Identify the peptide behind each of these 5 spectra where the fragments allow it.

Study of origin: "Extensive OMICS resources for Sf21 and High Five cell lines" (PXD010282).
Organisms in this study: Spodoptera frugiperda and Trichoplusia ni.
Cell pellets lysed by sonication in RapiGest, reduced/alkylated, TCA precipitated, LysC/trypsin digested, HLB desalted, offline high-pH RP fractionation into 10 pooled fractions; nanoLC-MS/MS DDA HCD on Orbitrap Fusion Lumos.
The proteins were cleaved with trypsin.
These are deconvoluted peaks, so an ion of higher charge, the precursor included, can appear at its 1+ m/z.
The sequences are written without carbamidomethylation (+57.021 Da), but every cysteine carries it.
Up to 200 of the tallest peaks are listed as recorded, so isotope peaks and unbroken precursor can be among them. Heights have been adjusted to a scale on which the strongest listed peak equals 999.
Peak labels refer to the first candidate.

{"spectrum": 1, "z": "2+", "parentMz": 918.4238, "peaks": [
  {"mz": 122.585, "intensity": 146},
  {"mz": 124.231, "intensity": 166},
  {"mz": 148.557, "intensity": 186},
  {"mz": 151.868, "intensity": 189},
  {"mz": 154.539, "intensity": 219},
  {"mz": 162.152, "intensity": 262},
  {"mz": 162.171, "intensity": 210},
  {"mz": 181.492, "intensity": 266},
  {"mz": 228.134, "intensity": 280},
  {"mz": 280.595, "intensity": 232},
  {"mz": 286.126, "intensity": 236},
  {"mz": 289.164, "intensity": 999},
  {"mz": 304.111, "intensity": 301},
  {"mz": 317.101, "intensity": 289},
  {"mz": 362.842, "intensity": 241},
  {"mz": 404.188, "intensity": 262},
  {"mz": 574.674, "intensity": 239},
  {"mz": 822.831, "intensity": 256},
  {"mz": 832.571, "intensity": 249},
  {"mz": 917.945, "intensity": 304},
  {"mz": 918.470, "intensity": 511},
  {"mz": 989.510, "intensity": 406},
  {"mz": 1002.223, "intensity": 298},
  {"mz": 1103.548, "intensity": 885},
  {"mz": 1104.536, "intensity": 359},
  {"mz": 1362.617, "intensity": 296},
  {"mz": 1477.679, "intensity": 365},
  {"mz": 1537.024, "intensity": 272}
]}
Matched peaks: no assignments
Top hit: no confident match

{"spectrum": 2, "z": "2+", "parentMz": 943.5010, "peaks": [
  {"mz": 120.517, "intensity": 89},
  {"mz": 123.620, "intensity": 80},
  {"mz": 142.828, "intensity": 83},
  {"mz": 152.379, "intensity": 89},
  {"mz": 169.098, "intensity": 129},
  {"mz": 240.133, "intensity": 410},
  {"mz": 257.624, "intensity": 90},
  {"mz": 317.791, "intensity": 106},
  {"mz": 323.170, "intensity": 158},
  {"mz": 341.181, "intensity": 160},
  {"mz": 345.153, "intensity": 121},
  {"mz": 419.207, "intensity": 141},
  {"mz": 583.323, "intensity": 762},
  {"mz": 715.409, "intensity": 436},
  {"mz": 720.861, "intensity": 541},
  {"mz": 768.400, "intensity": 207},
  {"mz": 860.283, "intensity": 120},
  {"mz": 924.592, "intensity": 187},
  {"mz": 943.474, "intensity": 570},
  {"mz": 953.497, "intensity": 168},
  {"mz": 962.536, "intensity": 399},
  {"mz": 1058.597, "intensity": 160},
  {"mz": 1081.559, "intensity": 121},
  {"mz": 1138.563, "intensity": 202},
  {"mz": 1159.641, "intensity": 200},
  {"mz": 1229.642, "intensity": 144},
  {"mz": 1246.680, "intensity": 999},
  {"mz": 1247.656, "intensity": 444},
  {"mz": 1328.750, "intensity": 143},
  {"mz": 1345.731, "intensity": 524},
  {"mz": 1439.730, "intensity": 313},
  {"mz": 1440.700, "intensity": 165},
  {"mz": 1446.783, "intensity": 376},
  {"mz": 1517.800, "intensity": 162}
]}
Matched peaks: {"715.41": "y(6)", "1058.60": "y(9) +TEI", "1159.64": "y(10) +T", "1246.68": "y(11) +S", "1345.73": "y(12) +V", "1446.78": "y(13) +T", "1517.80": "y(14) +A", "1229.64": "y(11)-NH3", "240.13": "int PAA", "341.18": "int PAAT"}
Top hit: AEPAATVSTTEIPTQTLR
Estimated probability: 0.90
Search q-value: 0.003

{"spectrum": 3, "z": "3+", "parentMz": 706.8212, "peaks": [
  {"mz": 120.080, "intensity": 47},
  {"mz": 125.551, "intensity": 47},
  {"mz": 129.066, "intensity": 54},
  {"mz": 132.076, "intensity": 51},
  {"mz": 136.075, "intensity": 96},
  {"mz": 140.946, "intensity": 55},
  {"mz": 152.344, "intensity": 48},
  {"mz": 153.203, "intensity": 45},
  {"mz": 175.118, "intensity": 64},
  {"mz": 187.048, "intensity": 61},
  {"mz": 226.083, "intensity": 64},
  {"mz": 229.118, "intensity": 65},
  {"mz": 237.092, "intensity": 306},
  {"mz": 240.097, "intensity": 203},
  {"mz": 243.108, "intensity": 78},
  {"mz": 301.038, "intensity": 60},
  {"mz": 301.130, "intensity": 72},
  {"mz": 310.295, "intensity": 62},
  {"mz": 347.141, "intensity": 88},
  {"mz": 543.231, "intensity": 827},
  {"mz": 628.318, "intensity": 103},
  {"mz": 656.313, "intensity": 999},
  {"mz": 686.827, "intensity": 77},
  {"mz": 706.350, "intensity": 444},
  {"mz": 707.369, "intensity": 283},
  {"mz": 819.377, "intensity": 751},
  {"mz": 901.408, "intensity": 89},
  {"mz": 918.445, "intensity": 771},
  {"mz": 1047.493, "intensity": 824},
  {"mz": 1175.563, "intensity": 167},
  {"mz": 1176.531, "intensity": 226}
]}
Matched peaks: no assignments
Top hit: unassigned

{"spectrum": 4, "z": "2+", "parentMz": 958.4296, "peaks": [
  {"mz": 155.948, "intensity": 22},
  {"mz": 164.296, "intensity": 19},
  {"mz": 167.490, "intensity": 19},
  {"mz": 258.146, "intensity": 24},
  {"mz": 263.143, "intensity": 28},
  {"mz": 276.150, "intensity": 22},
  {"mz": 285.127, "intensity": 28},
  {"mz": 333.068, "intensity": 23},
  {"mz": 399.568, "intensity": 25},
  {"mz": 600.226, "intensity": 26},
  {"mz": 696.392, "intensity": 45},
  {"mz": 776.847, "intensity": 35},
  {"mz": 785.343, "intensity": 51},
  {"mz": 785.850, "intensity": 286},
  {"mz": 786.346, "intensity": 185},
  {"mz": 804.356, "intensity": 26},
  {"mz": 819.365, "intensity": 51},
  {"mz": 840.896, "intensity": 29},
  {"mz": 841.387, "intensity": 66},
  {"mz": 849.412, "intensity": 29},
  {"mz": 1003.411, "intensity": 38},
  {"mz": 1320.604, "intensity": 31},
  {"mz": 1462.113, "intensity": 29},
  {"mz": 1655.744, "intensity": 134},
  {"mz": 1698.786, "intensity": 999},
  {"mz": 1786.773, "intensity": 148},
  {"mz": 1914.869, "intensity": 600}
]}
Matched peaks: no assignments
Top hit: no reliable match

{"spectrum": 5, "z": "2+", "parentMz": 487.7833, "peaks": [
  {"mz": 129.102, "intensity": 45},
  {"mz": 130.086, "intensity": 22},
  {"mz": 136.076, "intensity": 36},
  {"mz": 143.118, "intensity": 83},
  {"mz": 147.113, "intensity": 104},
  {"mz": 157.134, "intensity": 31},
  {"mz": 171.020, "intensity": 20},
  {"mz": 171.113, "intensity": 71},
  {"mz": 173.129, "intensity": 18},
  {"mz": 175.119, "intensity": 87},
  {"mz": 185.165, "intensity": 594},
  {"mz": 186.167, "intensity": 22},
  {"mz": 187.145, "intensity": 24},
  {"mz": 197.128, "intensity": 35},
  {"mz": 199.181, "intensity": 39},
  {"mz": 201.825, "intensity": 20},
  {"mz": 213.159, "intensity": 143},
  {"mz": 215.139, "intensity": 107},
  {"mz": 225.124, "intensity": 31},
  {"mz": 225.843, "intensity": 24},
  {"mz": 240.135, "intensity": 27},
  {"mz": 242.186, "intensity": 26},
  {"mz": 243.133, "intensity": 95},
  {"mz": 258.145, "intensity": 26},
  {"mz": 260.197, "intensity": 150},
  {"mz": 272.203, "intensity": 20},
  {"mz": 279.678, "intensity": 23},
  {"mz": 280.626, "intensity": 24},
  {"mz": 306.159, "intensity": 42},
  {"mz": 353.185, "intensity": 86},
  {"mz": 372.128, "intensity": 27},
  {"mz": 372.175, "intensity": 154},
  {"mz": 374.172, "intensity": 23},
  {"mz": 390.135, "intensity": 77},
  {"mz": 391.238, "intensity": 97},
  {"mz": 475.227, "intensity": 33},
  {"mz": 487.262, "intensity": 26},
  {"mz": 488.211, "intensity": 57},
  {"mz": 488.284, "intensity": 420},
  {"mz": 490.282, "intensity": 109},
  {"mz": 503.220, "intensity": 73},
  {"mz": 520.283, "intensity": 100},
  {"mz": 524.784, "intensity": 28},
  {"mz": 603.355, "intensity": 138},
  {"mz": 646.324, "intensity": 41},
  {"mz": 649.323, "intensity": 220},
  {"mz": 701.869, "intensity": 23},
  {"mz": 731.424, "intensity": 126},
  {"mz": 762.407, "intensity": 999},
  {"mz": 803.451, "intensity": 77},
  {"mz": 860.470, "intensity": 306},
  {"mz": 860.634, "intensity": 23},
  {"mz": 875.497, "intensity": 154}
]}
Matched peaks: {"147.11": "y(1) +K", "260.20": "y(2) +L", "391.24": "y(3) +M", "520.28": "y(4) +E", "649.32": "y(5) +E", "762.41": "y(6) +I", "875.50": "y(7) +I", "213.16": "b(2) +VI", "129.10": "y(1)-H2O", "130.09": "y(1)-NH3", "242.19": "y(2)-H2O", "185.17": "a(2)", "215.14": "int IE-CO", "225.12": "int IE-H2O", "243.13": "int IE", "372.18": "int IEE", "374.17": "int EML", "390.14": "int EEM", "503.22": "int IEEM", "186.17": "a(2) 13C"}
Top hit: VIIEEMLK
Estimated probability: 0.98
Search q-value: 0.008